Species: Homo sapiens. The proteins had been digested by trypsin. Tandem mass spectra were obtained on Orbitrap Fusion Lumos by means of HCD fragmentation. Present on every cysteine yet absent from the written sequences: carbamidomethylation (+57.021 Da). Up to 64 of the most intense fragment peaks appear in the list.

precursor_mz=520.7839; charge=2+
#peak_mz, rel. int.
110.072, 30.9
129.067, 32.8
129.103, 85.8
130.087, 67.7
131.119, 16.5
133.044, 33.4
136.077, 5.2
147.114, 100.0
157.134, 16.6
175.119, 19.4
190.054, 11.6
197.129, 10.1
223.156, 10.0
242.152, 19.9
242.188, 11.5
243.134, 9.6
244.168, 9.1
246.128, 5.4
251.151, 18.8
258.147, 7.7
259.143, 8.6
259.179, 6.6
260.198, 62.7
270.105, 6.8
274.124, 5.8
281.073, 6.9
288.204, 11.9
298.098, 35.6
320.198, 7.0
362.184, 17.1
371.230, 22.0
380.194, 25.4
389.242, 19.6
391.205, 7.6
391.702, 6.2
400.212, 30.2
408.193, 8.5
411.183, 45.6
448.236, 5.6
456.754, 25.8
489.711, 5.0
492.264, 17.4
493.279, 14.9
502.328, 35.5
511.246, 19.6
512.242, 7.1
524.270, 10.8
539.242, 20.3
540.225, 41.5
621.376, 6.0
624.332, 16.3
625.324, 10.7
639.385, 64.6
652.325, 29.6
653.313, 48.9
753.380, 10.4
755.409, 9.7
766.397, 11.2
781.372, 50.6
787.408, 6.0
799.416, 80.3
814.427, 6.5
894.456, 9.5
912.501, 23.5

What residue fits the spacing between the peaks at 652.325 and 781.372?
The gap comes to 129.047. The residue that fits is glutamate (E), residue mass 129.043.

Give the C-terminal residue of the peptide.
Lysine, written K.

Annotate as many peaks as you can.
147.11 = y1; 260.20 = y2; 389.24 = y3; 502.33 = y4; 639.39 = y5; 320.20 = y5 2+; 799.42 = y6; 400.21 = y6 2+; 912.50 = y7; 456.75 = y7 2+; 129.07 = b2; 242.15 = b3; 539.24 = b5; 652.33 = b6; 781.37 = b7; 894.46 = b8; 129.10 = y1-H2O; 130.09 = y1-NH3; 242.19 = y2-H2O; 371.23 = y3-H2O; 621.38 = y5-H2O; 391.21 = y6-H2O 2+; 391.70 = y6-NH3 2+; 511.25 = a5; 624.33 = a6; 753.38 = a7; 223.16 = int. HL-CO; 243.13 = int. LE; 246.13 = int. LC-CO; 251.15 = int. HL; 270.11 = int. CH-CO; 274.12 = int. LC; 298.10 = int. CH; 362.18 = int. HLE-H2O; 380.19 = int. HLE; 411.18 = int. LCH; 493.28 = int. HLEL; 524.27 = int. LCHL; 540.23 = int. CHLE; 110.07 = immonium H; 133.04 = immonium C(cam)

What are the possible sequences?
GALCHLELK (0.99)

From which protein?
Tetratricopeptide repeat protein 4 (TTC4, O95801), residues 157 to 165.